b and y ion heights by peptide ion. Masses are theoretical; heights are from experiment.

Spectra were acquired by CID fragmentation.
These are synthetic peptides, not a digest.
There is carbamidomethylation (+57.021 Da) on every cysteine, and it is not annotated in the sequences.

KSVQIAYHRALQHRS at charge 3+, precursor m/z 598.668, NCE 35
m/z=200.1086, I=1 "y3++"
m/z=216.1343, I=9 "b2"
m/z=222.1343, I=1 "b4++"
m/z=262.1510, I=11 "y2"
m/z=264.1379, I=1 "y4++"
m/z=314.1949, I=1 "b6++"
m/z=315.2027, I=23 "b3"
m/z=356.1985, I=3 "y6++"
m/z=399.2099, I=6 "y3"
m/z=434.2490, I=34 "y7++"
m/z=443.2613, I=5 "b4"
m/z=464.2560, I=5 "b8++"
m/z=502.7785, I=65 "y8++"
m/z=527.2685, I=46 "y4"
m/z=542.3065, I=25 "b9++"
m/z=556.3453, I=124 "b5"
m/z=577.8251, I=53 "b10++"
m/z=584.3101, I=126 "y9++"
m/z=619.8287, I=361 "y10++"
m/z=627.3824, I=17 "b6"
m/z=634.3671, I=18 "b11++"
m/z=640.3525, I=14 "y5"
m/z=676.3707, I=300 "y11++"
m/z=698.3964, I=15 "b12++"
m/z=711.3896, I=38 "y6"
m/z=740.4000, I=491 "y12++"
m/z=766.9258, I=26 "b13++"
m/z=789.9342, I=650 "y13++"
m/z=790.4457, I=650 "b7"
m/z=833.4503, I=1000 "y14++"
m/z=844.9764, I=3 "b14++"
m/z=927.5047, I=7 "b8"
m/z=1004.5497, I=123 "y8"
m/z=1238.6501, I=1 "y10"

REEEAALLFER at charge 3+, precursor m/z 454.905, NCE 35
m/z=143.5791, I=2 "b2++"
m/z=175.1190, I=420 "y1"
m/z=208.1004, I=2 "b3++"
m/z=226.1186, I=28 "y3++"
m/z=272.6217, I=5 "b4++"
m/z=282.6606, I=336 "y4++"
m/z=286.1510, I=15 "b2"
m/z=304.1616, I=214 "y2"
m/z=308.1403, I=40 "b5++"
m/z=339.2027, I=376 "y5++"
m/z=343.6588, I=271 "b6++"
m/z=374.7213, I=98 "y6++"
m/z=400.2009, I=1000 "b7++"
m/z=410.2398, I=19 "y7++"
m/z=415.1936, I=51 "b3"
m/z=451.2299, I=188 "y3"
m/z=474.7611, I=1 "y8++"
m/z=530.2771, I=227 "b9++"
m/z=539.2824, I=6 "y9++"
m/z=544.2361, I=58 "b4"
m/z=564.3140, I=953 "y4"
m/z=594.7984, I=91 "b10++"
m/z=603.8037, I=1 "y10++"
m/z=615.2733, I=167 "b5"
m/z=677.3981, I=172 "y5"
m/z=686.3104, I=743 "b6"
m/z=748.4352, I=25 "y6"
m/z=799.3945, I=844 "b7"
m/z=819.4723, I=2 "y7"
m/z=912.4785, I=34 "b8"
m/z=948.5149, I=1 "y8"
m/z=1059.5470, I=1 "b9"
m/z=1077.5575, I=1 "y9"

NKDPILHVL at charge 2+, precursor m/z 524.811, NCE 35
m/z=228.1161, I=30 "b4++"
m/z=231.1703, I=50 "y2"
m/z=241.1603, I=5 "y4++"
m/z=243.1452, I=161 "b2"
m/z=341.2001, I=68 "b6++"
m/z=346.2287, I=12 "y6++"
m/z=358.1721, I=299 "b3"
m/z=368.2292, I=138 "y3"
m/z=403.7422, I=28 "y7++"
m/z=409.7296, I=534 "b7++"
m/z=455.2249, I=8 "b4"
m/z=459.2638, I=1000 "b8++"
m/z=467.7896, I=267 "y8++"
m/z=481.3133, I=126 "y4"
m/z=568.3090, I=42 "b5"
m/z=594.3973, I=11 "y5"
m/z=681.3930, I=102 "b6"
m/z=691.4501, I=497 "y6"
m/z=806.4771, I=329 "y7"
m/z=818.4519, I=89 "b7"
m/z=917.5203, I=60 "b8"
m/z=934.5720, I=27 "y8"

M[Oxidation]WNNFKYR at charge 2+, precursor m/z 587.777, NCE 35
m/z=175.1190, I=129 "y1"
m/z=307.1765, I=30 "y4++"
m/z=334.1220, I=224 "b2"
m/z=338.1823, I=605 "y2"
m/z=364.1979, I=35 "y5++"
m/z=419.1892, I=26 "b6++"
m/z=421.2194, I=207 "y6++"
m/z=448.1649, I=127 "b3"
m/z=466.2773, I=377 "y3"
m/z=514.2590, I=232 "y7++"
m/z=562.2078, I=167 "b4"
m/z=613.3456, I=316 "y4"
m/z=709.2762, I=282 "b5"
m/z=727.3886, I=452 "y5"
m/z=837.3712, I=66 "b6"
m/z=841.4315, I=1000 "y6"
m/z=1000.4346, I=163 "b7"
m/z=1027.5109, I=144 "y7"

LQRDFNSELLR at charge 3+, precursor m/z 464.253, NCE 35
m/z=144.6051, I=1 "y2++"
m/z=175.1190, I=83 "y1"
m/z=199.6292, I=23 "b3++"
m/z=201.1472, I=24 "y3++"
m/z=242.1499, I=103 "b2"
m/z=257.1426, I=37 "b4++"
m/z=265.6685, I=12 "y4++"
m/z=288.2030, I=316 "y2"
m/z=309.1845, I=131 "y5++"
m/z=330.6768, I=70 "b5++"
m/z=366.2060, I=71 "y6++"
m/z=387.6983, I=424 "b6++"
m/z=398.2510, I=31 "b3"
m/z=401.2871, I=1000 "y3"
m/z=431.2143, I=275 "b7++"
m/z=439.7402, I=60 "y7++"
m/z=495.7356, I=254 "b8++"
m/z=497.2536, I=6 "y8++"
m/z=513.2780, I=152 "b4"
m/z=530.3297, I=556 "y4"
m/z=552.2776, I=76 "b9++"
m/z=575.3042, I=344 "y9++"
m/z=608.8196, I=19 "b10++"
m/z=617.3617, I=669 "y5"
m/z=639.3335, I=381 "y10++"
m/z=660.3464, I=147 "b5"
m/z=731.4046, I=92 "y6"
m/z=774.3893, I=177 "b6"
m/z=861.4213, I=38 "b7"
m/z=878.4730, I=9 "y7"
m/z=990.4639, I=17 "b8"
m/z=993.5000, I=2 "y8"
m/z=1103.5480, I=4 "b9"

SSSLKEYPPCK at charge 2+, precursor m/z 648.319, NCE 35
m/z=252.1448, I=1 "b5++"
m/z=262.1034, I=25 "b3"
m/z=307.1435, I=53 "y2"
m/z=316.6661, I=2 "b6++"
m/z=375.1874, I=54 "b4"
m/z=397.1811, I=4 "y6++"
m/z=398.1978, I=6 "b7++"
m/z=404.1962, I=171 "y3"
m/z=446.7242, I=37 "b8++"
m/z=461.2286, I=73 "y7++"
m/z=495.2505, I=19 "b9++"
m/z=501.2490, I=1000 "y4"
m/z=503.2824, I=53 "b5"
m/z=517.7706, I=121 "y8++"
m/z=561.2866, I=329 "y9++"
m/z=575.2659, I=25 "b10++"
m/z=604.8026, I=71 "y10++"
m/z=632.3250, I=254 "b6"
m/z=664.3123, I=389 "y5"
m/z=793.3549, I=441 "y6"
m/z=795.3883, I=628 "b7"
m/z=892.4411, I=134 "b8"
m/z=921.4499, I=332 "y7"
m/z=989.4938, I=31 "b9"
m/z=1034.5339, I=73 "y8"
m/z=1121.5659, I=51 "y9"
m/z=1149.5245, I=128 "b10"
m/z=1208.5980, I=1 "y10"

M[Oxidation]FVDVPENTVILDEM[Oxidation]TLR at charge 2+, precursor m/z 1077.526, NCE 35
m/z=389.2507, I=14 "y3"
m/z=394.1795, I=70 "b3"
m/z=509.2065, I=135 "b4"
m/z=536.2861, I=23 "y4"
m/z=553.2997, I=5 "y9++"
m/z=608.2748, I=240 "b5"
m/z=660.8450, I=11 "y11++"
m/z=665.3287, I=60 "y5"
m/z=705.3276, I=11 "b6"
m/z=725.3663, I=13 "y12++"
m/z=780.3557, I=145 "y6"
m/z=823.4269, I=38 "y14++"
m/z=834.3702, I=13 "b7"
m/z=880.9404, I=10 "y15++"
m/z=893.4397, I=173 "y7"
m/z=930.4746, I=33 "y16++"
m/z=948.4131, I=42 "b8"
m/z=1006.5237, I=201 "y8"
m/z=1049.4608, I=91 "b9"
m/z=1105.5922, I=60 "y9"
m/z=1148.5293, I=52 "b10"
m/z=1206.6399, I=33 "y10"
m/z=1261.6133, I=68 "b11"
m/z=1320.6827, I=35 "y11"
m/z=1374.6974, I=62 "b12"
m/z=1449.7253, I=9 "y12"
m/z=1489.7244, I=16 "b13"
m/z=1546.7781, I=1000 "y13"
m/z=1618.7668, I=9 "b14"
m/z=1645.8466, I=38 "y14"
m/z=1760.8735, I=71 "y15"
m/z=1765.8022, I=8 "b15"
m/z=1859.9419, I=8 "y16"
m/z=1866.8500, I=2 "b16"
m/z=1979.9341, I=11 "b17"

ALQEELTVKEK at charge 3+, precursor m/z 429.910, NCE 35
m/z=147.1128, I=3 "y1"
m/z=185.1284, I=86 "b2"
m/z=252.1630, I=2 "y4++"
m/z=276.1554, I=3 "y2"
m/z=302.6869, I=12 "y5++"
m/z=313.1870, I=18 "b3"
m/z=359.2289, I=16 "y6++"
m/z=404.2504, I=8 "y3"
m/z=423.7502, I=25 "y7++"
m/z=442.2296, I=3 "b4"
m/z=488.2715, I=109 "y8++"
m/z=503.3188, I=6 "y4"
m/z=506.7873, I=3 "b9++"
m/z=552.3008, I=1000 "y9++"
m/z=571.2722, I=9 "b5"
m/z=571.3086, I=9 "b10++"
m/z=604.3665, I=6 "y5"
m/z=608.8428, I=38 "y10++"
m/z=684.3563, I=4 "b6"
m/z=717.4505, I=3 "y6"
m/z=785.4039, I=1 "b7"
m/z=846.4931, I=3 "y7"
m/z=884.4724, I=1 "b8"
m/z=975.5357, I=1 "y8"

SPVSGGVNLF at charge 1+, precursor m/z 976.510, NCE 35
m/z=279.1703, I=1 "y2"
m/z=284.1605, I=12 "b3"
m/z=371.1925, I=11 "b4"
m/z=393.2133, I=20 "y3"
m/z=428.2140, I=18 "b5"
m/z=485.2354, I=77 "b6"
m/z=492.2816, I=20 "y4"
m/z=549.3031, I=20 "y5"
m/z=584.3038, I=324 "b7"
m/z=606.3246, I=53 "y6"
m/z=693.3566, I=217 "y7"
m/z=698.3468, I=307 "b8"
m/z=792.4250, I=59 "y8"
m/z=811.4308, I=1000 "b9"
m/z=889.4778, I=23 "y9"

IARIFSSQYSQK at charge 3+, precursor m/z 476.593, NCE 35
m/z=138.0893, I=2 "y2++"
m/z=147.1128, I=32 "y1"
m/z=171.1184, I=3 "b3++"
m/z=185.1284, I=42 "b2"
m/z=227.6604, I=18 "b4++"
m/z=263.1370, I=76 "y4++"
m/z=275.1714, I=33 "y2"
m/z=301.1947, I=93 "b5++"
m/z=327.1663, I=133 "y5++"
m/z=341.2296, I=48 "b3"
m/z=344.7107, I=141 "b6++"
m/z=362.2034, I=397 "y3"
m/z=370.6823, I=195 "y6++"
m/z=388.2267, I=147 "b7++"
m/z=414.1983, I=170 "y7++"
m/z=452.2560, I=576 "b8++"
m/z=454.3136, I=62 "b4"
m/z=525.2667, I=1000 "y4"
m/z=533.7877, I=183 "b9++"
m/z=544.2745, I=38 "y9++"
m/z=577.3036, I=76 "b10++"
m/z=601.3820, I=219 "b5"
m/z=622.3251, I=357 "y10++"
m/z=641.3329, I=162 "b11++"
m/z=653.3253, I=353 "y5"
m/z=657.8437, I=440 "y11++"
m/z=688.4141, I=201 "b6"
m/z=740.3574, I=119 "y6"
m/z=775.4461, I=115 "b7"
m/z=827.3893, I=110 "y7"
m/z=903.5047, I=76 "b8"
m/z=974.4578, I=7 "y8"
m/z=1087.5419, I=2 "y9"
m/z=1153.6000, I=1 "b10"

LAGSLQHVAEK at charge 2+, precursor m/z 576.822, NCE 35
m/z=185.1284, I=65 "b2"
m/z=242.1499, I=27 "b3"
m/z=276.1554, I=45 "y2"
m/z=292.1635, I=2 "y5++"
m/z=329.1819, I=44 "b4"
m/z=347.1925, I=196 "y3"
m/z=354.1954, I=6 "b7++"
m/z=356.1928, I=6 "y6++"
m/z=403.7296, I=4 "b8++"
m/z=412.7349, I=18 "y7++"
m/z=442.2660, I=34 "b5"
m/z=446.2609, I=130 "y4"
m/z=484.7616, I=1000 "y9++"
m/z=503.7694, I=11 "b10++"
m/z=520.2802, I=547 "y10++"
m/z=570.3246, I=15 "b6"
m/z=583.3198, I=211 "y5"
m/z=707.3835, I=87 "b7"
m/z=711.3784, I=250 "y6"
m/z=806.4519, I=184 "b8"
m/z=824.4625, I=162 "y7"
m/z=877.4890, I=106 "b9"
m/z=911.4945, I=58 "y8"
m/z=968.5160, I=390 "y9"
m/z=1006.5316, I=160 "b10"
m/z=1039.5531, I=58 "y10"

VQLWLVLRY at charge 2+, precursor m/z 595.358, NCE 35
m/z=182.0812, I=40 "y1"
m/z=228.1343, I=146 "b2"
m/z=275.6710, I=3 "y4++"
m/z=332.2130, I=1 "y5++"
m/z=338.1823, I=102 "y2"
m/z=341.2183, I=75 "b3"
m/z=451.2664, I=111 "y3"
m/z=481.7947, I=47 "y7++"
m/z=504.8213, I=1000 "b8++"
m/z=527.2977, I=69 "b4"
m/z=545.8240, I=49 "y8++"
m/z=550.3348, I=141 "y4"
m/z=640.3817, I=63 "b5"
m/z=663.4188, I=146 "y5"
m/z=739.4501, I=72 "b6"
m/z=849.4981, I=176 "y6"
m/z=852.5342, I=54 "b7"
m/z=962.5822, I=208 "y7"
m/z=1008.6353, I=91 "b8"
m/z=1090.6407, I=1 "y8"